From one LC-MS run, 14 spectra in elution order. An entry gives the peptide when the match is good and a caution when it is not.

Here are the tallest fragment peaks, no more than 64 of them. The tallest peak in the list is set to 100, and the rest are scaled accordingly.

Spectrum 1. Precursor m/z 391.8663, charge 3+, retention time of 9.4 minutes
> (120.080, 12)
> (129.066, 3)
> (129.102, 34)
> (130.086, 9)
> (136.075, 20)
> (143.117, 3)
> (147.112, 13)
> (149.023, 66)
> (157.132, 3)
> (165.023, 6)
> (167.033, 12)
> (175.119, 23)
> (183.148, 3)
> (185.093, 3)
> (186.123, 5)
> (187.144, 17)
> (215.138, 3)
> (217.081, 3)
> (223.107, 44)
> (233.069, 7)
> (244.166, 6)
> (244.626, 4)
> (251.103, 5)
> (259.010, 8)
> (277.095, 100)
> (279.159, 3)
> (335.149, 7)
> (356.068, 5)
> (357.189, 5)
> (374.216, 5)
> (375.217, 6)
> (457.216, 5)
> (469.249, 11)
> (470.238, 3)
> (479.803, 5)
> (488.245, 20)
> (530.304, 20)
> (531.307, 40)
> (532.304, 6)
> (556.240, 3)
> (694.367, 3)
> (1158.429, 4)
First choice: not identified

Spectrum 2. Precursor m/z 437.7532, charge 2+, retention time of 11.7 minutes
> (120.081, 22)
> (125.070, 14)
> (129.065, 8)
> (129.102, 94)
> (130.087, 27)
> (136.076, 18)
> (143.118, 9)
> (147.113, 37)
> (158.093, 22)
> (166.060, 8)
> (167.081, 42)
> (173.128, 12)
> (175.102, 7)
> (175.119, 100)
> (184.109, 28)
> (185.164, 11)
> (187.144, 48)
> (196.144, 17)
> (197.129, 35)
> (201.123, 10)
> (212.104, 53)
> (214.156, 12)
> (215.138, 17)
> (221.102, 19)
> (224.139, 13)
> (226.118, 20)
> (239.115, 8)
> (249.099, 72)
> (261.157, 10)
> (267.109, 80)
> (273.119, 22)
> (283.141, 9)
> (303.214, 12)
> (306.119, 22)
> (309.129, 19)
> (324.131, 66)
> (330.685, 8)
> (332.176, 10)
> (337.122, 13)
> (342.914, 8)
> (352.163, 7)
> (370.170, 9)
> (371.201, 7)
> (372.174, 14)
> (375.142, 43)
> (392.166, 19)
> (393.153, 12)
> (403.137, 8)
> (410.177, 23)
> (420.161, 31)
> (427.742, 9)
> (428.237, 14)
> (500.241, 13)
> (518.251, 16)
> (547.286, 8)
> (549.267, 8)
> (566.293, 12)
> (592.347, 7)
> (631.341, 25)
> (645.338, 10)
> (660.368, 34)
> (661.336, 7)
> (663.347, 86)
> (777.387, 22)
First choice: no confident match

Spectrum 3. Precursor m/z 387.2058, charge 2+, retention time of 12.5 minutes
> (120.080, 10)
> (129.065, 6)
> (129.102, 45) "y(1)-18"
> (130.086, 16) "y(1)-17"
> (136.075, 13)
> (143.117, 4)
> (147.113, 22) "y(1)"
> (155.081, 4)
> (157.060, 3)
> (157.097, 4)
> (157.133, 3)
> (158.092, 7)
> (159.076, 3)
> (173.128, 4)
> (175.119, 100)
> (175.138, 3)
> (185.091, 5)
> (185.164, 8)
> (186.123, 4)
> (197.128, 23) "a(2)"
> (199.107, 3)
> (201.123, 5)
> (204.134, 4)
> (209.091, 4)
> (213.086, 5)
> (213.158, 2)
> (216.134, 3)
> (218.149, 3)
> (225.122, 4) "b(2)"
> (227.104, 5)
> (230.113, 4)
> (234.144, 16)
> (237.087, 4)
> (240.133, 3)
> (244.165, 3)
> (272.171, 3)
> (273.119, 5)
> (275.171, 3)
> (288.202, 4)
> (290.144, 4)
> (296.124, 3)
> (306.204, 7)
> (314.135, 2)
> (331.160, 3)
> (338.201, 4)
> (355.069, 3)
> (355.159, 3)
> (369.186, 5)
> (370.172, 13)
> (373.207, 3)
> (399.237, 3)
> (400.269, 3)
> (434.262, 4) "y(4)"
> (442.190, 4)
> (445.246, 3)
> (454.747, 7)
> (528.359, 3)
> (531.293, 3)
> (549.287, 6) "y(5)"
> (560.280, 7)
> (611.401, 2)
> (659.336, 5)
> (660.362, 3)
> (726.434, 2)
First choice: (-17.03)-QLDSSLK (tentative)

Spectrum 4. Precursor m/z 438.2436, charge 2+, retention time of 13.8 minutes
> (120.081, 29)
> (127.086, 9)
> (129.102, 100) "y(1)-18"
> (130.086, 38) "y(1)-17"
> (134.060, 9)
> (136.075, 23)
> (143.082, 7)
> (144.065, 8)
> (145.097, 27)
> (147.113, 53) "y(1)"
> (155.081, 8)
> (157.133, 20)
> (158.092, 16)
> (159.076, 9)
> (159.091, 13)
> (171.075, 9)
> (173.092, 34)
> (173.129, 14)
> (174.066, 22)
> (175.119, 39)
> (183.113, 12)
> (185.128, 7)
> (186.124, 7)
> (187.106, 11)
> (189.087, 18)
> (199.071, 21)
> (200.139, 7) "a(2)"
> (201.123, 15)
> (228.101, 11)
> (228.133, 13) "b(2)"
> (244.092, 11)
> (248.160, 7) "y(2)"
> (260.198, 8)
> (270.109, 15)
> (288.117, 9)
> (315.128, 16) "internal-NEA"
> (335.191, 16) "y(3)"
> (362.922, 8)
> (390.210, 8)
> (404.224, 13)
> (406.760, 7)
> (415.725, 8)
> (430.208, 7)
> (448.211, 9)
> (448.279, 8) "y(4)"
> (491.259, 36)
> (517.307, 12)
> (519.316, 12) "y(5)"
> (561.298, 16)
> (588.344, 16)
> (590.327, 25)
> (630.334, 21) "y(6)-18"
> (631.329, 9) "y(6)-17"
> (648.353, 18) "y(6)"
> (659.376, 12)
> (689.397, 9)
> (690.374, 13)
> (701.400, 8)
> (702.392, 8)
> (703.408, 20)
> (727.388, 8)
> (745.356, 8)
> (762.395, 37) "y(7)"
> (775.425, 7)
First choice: INEAISTK (firm)
Mods: none; Chemical formula: C37H66N10O14; Theoretical neutral mass: 874.4760 Da; Intensity explained: 34%; Cleavages seen: 7 of 7

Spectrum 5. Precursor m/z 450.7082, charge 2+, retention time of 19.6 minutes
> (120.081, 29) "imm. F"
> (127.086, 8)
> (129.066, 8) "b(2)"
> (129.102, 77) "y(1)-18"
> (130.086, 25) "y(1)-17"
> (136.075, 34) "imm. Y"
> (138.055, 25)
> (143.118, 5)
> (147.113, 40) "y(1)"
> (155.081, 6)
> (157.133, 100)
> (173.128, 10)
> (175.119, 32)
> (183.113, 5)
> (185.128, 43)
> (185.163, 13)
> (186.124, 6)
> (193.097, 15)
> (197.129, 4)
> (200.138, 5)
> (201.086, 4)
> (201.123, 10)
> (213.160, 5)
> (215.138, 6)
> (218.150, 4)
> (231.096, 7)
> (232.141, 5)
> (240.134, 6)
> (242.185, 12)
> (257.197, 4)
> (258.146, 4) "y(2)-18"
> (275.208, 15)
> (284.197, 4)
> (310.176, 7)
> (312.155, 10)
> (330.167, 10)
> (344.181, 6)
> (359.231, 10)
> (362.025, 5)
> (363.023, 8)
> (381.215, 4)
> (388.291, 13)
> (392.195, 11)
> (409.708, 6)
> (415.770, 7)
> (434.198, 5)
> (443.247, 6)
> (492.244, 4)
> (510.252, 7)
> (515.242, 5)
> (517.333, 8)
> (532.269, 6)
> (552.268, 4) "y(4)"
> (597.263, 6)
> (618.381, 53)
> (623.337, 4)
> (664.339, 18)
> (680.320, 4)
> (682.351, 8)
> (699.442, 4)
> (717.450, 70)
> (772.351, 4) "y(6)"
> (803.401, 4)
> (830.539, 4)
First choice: GAGYFEEK (speculative)

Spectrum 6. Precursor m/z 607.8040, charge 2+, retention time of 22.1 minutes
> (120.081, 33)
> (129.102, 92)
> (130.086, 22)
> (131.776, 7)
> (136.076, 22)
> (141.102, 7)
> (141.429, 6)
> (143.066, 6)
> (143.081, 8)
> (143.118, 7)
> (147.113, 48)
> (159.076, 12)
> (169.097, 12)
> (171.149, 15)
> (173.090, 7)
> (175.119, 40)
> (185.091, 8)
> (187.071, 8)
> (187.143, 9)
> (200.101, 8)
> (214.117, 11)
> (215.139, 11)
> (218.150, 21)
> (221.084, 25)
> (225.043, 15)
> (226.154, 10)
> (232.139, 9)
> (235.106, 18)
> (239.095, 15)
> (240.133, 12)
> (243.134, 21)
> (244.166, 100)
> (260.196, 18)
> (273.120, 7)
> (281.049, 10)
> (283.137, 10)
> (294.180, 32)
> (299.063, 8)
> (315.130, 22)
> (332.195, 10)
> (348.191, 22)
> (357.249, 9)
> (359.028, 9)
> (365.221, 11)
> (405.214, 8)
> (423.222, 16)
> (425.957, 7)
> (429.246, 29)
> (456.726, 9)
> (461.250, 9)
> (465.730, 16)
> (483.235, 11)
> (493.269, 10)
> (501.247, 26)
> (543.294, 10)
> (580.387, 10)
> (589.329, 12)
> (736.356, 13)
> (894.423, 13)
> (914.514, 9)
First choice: no peptide assigned

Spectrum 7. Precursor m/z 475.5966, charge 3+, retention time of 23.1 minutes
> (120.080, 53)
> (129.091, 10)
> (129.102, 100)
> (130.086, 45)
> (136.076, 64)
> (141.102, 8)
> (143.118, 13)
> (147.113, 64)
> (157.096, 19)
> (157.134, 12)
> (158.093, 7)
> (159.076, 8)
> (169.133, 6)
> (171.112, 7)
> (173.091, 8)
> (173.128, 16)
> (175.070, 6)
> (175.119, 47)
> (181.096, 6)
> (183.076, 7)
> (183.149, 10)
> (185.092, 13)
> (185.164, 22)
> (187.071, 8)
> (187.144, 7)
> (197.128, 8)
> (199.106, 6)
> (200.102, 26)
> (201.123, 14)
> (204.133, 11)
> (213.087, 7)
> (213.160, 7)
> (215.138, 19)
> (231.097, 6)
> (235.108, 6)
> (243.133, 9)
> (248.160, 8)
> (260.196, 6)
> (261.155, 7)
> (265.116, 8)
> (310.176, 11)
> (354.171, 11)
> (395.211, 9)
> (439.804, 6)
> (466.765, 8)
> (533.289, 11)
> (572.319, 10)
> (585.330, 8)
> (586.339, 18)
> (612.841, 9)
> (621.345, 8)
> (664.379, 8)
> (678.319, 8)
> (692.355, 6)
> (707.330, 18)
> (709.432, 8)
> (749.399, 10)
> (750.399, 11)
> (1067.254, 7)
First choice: no confident match

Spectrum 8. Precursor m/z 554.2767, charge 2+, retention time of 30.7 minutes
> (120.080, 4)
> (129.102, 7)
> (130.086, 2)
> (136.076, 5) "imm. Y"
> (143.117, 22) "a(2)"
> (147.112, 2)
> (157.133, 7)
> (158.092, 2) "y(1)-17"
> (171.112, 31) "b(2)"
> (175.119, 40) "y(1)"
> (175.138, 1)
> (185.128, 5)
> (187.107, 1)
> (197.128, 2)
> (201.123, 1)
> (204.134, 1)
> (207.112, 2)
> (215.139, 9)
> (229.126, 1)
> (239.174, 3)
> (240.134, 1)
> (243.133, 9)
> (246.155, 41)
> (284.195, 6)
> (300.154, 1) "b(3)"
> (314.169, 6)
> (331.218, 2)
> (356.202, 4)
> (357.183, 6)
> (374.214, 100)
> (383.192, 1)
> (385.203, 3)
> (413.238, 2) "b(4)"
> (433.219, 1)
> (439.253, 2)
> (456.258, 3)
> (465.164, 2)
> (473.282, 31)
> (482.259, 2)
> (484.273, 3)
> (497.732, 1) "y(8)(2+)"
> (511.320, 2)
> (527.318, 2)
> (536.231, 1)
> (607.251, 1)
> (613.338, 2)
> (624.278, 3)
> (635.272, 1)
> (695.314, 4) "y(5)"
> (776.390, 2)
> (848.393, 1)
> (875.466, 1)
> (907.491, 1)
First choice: LGELPEYMR (speculative)

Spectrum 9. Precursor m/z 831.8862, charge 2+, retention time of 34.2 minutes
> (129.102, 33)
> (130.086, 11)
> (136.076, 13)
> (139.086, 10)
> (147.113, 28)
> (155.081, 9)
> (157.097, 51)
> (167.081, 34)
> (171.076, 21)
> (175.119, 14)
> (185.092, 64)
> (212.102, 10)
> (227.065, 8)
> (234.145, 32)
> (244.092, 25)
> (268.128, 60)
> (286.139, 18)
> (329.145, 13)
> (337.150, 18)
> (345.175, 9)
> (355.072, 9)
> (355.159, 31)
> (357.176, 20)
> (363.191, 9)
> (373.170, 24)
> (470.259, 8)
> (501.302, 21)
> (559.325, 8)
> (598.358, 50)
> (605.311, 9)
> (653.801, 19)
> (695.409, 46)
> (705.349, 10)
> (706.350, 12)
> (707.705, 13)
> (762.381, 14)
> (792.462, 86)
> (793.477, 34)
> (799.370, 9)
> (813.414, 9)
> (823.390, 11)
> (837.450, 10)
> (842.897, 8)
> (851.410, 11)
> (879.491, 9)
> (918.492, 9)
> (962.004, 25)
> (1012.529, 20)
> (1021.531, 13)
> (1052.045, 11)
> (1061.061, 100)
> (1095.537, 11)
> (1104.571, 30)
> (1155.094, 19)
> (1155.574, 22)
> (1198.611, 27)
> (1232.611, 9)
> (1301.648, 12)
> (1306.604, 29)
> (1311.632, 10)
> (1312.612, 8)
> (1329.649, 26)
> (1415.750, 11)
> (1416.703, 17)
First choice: unassigned

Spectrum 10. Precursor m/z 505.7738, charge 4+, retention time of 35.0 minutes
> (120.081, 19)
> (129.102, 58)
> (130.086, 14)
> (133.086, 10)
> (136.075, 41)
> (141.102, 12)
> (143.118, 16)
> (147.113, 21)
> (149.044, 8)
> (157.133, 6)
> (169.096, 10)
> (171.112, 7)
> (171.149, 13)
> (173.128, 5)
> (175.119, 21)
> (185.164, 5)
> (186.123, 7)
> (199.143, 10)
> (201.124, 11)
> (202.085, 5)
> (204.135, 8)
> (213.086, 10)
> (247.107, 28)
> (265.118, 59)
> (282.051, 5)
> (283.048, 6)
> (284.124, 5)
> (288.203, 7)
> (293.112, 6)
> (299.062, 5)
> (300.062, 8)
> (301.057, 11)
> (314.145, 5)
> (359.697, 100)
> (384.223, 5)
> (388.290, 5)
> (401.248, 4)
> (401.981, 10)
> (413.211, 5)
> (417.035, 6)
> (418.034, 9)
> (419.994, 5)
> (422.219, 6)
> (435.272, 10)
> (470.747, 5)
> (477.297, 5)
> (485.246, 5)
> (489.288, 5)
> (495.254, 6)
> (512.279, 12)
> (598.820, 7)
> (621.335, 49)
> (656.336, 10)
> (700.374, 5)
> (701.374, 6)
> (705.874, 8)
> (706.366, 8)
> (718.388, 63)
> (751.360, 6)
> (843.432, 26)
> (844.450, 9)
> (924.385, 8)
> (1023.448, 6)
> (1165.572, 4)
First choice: no reliable match

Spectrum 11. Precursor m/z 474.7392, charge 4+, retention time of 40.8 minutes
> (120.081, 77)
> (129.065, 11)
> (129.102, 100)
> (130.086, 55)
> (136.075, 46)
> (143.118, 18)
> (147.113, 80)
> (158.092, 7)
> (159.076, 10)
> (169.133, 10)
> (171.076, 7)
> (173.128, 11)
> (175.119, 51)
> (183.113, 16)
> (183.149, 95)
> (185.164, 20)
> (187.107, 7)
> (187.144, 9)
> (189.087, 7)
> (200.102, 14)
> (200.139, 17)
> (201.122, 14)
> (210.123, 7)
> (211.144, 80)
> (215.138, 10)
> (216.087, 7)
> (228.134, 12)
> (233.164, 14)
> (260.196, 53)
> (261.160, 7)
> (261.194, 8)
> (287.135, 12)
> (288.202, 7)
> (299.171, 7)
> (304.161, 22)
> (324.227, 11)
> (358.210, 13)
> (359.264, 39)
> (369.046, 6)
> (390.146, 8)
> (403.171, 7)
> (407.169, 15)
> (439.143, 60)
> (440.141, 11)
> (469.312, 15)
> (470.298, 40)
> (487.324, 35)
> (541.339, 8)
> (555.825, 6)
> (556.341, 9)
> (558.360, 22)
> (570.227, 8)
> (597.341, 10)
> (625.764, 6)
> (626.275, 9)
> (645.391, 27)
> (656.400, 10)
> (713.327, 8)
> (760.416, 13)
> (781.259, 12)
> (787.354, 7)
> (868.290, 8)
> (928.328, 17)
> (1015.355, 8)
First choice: no reliable match

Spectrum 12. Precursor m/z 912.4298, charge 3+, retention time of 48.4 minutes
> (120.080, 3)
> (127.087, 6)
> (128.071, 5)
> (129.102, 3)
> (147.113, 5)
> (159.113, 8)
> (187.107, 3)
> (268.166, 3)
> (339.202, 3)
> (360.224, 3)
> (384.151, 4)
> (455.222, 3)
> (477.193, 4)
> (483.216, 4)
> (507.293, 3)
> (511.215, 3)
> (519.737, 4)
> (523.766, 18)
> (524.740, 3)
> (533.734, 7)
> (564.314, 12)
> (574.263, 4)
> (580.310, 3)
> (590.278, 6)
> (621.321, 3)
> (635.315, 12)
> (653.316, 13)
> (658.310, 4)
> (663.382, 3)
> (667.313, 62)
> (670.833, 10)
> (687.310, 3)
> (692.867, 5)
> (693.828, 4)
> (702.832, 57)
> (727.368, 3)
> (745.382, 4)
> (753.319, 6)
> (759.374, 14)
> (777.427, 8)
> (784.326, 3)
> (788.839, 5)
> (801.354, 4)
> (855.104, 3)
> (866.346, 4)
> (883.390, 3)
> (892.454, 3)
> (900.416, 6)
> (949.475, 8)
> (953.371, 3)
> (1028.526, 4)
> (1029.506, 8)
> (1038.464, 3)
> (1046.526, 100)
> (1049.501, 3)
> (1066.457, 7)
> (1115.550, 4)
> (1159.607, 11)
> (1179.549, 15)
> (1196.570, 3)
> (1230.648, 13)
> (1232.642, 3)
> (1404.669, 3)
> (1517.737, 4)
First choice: none found

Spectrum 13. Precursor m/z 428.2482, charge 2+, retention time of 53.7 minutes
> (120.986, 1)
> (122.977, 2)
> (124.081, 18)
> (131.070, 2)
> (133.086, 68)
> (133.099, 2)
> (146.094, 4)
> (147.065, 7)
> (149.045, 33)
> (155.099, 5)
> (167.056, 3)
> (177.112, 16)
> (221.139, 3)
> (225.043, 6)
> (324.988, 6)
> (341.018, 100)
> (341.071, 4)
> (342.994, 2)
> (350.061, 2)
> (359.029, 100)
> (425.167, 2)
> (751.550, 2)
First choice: no confident match

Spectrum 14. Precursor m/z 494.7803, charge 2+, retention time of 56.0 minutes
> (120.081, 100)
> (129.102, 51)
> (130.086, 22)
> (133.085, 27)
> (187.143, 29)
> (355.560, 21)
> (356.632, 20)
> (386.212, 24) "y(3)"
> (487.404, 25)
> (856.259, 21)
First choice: KSKTASPNR (tentative)

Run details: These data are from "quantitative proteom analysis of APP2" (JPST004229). Species sampled: Arabidopsis thaliana. The study examines how Rubisco large subunit (RbcL) in Arabidopsis is processed at its N-terminus by chloroplast aminopeptidases (MetAP1C, AMPP2) and the acetyltransferase GNAT7. It asks how disrupting this pathway affects Rubisco assembly, stimulation and stability. This dataset is a quantitative proteome analysis related to AMPP2. The peptides come from proteins digested with trypsin. Data were collected with HCD fragmentation on Orbitrap Exploris 480.